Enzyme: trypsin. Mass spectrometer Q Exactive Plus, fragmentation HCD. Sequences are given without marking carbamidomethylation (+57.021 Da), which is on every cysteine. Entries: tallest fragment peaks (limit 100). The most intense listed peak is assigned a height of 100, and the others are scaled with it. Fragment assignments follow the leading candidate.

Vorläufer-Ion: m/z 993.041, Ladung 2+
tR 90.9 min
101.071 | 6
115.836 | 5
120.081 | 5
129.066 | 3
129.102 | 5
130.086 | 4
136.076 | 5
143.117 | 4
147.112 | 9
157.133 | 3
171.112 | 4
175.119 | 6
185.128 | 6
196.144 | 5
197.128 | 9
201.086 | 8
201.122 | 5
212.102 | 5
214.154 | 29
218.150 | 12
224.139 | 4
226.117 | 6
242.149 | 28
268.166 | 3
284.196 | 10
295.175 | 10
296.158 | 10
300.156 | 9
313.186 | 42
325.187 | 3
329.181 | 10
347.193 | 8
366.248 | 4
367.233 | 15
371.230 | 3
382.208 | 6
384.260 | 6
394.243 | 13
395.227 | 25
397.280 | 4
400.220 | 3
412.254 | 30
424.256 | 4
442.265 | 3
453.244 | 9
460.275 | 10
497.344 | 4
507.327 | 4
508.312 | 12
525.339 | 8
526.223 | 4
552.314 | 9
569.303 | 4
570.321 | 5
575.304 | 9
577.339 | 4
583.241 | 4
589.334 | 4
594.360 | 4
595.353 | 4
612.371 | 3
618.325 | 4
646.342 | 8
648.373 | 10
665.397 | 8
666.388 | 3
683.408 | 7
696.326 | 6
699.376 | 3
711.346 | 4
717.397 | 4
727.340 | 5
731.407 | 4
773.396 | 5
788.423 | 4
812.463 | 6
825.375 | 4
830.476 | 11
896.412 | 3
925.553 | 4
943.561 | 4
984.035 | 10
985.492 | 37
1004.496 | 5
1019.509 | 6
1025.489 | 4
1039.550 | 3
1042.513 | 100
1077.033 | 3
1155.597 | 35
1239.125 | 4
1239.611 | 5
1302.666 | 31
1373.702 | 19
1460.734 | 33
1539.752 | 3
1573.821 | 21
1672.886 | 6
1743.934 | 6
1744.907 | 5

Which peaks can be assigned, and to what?
147.112 → y1 +K
218.150 → y2 +A
347.193 → y3 +E
460.275 → y4 +I
575.304 → y5 +D
646.342 → y6 +A
985.492 → y9 +PNQ
1042.513 → y10 +G
1155.597 → y11 +L
1302.666 → y12 +F
1373.702 → y13 +A
1460.734 → y14 +S
1573.821 → y15 +L
1672.886 → y16 +V
1743.934 → y17 +A
242.149 → b2 +QI
313.186 → b3 +A
412.254 → b4 +V
525.339 → b5 +L
612.371 → b6 +S
683.408 → b7 +A
830.476 → b8 +F
943.561 → b9 +L
129.102 → y1-18
130.086 → y1-17
201.122 → y2-17
329.181 → y3-18
442.265 → y4-18
1025.489 → y10-17
569.303 → y11-18^2+
224.139 → b2-18
295.175 → b3-18
296.158 → b3-17
394.243 → b4-18
395.227 → b4-17
507.327 → b5-18
508.312 → b5-17
594.360 → b6-18
665.397 → b7-18
812.463 → b8-18
925.553 → b9-18
101.071 → a1
214.154 → a2
384.260 → a4
497.344 → a5
984.035 → p-18^2+
143.117 → AV-28 internal
157.133 → IA-28 internal
171.112 → AV internal
185.128 → IA internal
201.086 → EA internal
212.102 → PN internal
268.166 → LGP internal
284.196 → IAV internal
300.156 → ADI internal
371.230 → AVLS internal
382.208 → LGPN internal
397.280 → IAVL internal
526.223 → PNQAD internal
120.081 → immonium F

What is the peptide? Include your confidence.
QIAVLSAFLGPNQADIEAK - 0.99